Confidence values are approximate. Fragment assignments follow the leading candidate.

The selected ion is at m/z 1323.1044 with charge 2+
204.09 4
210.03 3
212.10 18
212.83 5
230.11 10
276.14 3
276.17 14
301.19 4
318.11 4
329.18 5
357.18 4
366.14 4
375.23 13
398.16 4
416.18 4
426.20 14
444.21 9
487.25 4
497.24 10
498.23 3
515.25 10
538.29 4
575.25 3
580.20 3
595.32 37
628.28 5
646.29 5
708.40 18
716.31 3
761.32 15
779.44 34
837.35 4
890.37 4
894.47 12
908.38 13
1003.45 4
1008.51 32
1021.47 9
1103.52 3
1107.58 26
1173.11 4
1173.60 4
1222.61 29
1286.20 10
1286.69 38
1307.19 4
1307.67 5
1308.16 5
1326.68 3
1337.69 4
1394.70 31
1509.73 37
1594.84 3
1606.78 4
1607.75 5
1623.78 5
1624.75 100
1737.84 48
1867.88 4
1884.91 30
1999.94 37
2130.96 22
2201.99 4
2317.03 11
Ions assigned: 276.17 -> y2 +TR, 375.23 -> y3 +V, 538.29 -> y4 +Y, 595.32 -> y5 +G, 708.40 -> y6 +L, 779.44 -> y7 +A, 894.47 -> y8 +D, 1008.51 -> y9 +N, 1107.58 -> y10 +V, 1222.61 -> y11 +D, 1394.70 -> y13 +AT, 1509.73 -> y14 +D, 1624.75 -> y15 +N[Deamidated], 1737.84 -> y16 +I, 1884.91 -> y17 +F, 1999.94 -> y18 +D, 2130.96 -> y19 +M, 2201.99 -> y20 +A, 2317.03 -> y21 +D, 230.11 -> b3 +ASA, 329.18 -> b4 +V, 444.21 -> b5 +D, 515.25 -> b6 +A, 646.29 -> b7 +M, 761.32 -> b8 +D, 908.38 -> b9 +F, 1021.47 -> b10 +I, 1867.88 -> y17-NH3, 212.10 -> b3-H2O, 426.20 -> b5-H2O, 497.24 -> b6-H2O, 628.28 -> b7-H2O, 890.37 -> b9-H2O, 1003.45 -> b10-H2O, 301.19 -> a4, 487.25 -> a6, 318.11 -> int(DAM), 357.18 -> int(AVDA)
Proposed sequence: ASAVDAMDFIN[Deamidated]DATDVNDALGYVTR (prob. 0.99)
PTMs: deamidation on N11; Molecular formula: C112H173N29O43S; Error: -0.8 ppm; Explained intensity: 83%; From protein: Collagen alpha-1(VI) chain (COL6A1, P12109); Location: 901-925; Order taken from the database: A1-A3, A13-T14, T24-R25

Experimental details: Source organism: Homo sapiens. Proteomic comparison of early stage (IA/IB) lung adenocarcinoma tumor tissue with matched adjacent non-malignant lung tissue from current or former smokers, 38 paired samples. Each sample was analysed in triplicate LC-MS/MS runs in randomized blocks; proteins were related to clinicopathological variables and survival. Sample details: material: lung tissue; clinical group: adjacent non-malignant lung tissue; method: nanoLC-MS/MS, Q Exactive Plus, data-dependent, label-free. Method used for fragmentation: HCD.